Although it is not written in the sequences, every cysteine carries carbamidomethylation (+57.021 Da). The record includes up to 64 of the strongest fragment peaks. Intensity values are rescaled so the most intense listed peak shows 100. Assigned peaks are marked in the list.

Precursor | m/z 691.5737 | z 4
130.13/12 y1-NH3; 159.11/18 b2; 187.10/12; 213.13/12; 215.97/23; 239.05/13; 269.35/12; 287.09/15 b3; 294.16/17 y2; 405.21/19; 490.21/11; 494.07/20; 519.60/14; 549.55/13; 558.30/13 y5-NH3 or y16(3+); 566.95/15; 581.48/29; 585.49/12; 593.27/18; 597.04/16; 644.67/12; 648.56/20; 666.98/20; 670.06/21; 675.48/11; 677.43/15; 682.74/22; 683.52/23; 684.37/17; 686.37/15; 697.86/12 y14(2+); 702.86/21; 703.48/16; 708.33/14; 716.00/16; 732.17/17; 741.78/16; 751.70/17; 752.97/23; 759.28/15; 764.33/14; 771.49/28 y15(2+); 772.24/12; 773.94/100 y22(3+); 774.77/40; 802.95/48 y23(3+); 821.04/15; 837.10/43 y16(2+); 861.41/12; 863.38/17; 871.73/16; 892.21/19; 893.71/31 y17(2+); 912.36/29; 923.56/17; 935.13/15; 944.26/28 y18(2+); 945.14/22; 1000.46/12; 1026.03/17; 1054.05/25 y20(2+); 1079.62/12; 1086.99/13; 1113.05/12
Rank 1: ASQASPDGYTIMM(ox)GHMGTHGAAPALFK (65%); alternatively ASQASPDGYTIMMGHM(ox)GTHGAAPALFK (25%); alternatively ASQASPDGYTIM(ox)MGHMGTHGAAPALFK (10%)
Observed mass: 2762.266 Da

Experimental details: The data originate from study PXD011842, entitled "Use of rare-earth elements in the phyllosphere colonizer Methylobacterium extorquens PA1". This one is from Methylorubrum extorquens PA1. The enzyme used for digestion was trypsin. The instrument in this experiment was Orbitrap Fusion; ions were fragmented by HCD. Fragment masses are of low resolution, good to about 0.5 m/z.